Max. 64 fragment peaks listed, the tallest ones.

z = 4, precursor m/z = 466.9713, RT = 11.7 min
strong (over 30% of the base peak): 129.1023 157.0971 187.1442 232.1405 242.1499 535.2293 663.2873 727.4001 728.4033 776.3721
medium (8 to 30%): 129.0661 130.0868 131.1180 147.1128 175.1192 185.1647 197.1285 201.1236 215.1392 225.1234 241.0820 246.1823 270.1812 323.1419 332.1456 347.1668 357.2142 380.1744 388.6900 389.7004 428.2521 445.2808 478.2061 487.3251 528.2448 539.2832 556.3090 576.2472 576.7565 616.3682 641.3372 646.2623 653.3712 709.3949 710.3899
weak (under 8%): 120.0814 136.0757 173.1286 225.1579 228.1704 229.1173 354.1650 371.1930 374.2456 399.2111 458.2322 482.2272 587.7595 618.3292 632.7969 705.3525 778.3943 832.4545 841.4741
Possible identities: {"TIEEQLDEEHLESHR": "90%"}
Modified residues: none; Calculated monoisotopic mass: 1863.8599 Da; Precursor mass error: -2.0 ppm; Measured neutral mass: 1863.856 Da; Residues the ladder does not order: T1-I2, E3-Q5, D7-E9, S13-H14
Peaks accounted for:
175.12: y1
187.14: a2
197.13: b2-H2O
215.14: b2
389.70: y6²⁺
399.21: y3
528.24: y4
576.25: y9²⁺
632.80: y10²⁺
641.34: y5
778.39: y6

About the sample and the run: Experimental condition: strain: H9c2. Protein digestion was performed with trypsin. Fragmentation mode: HCD.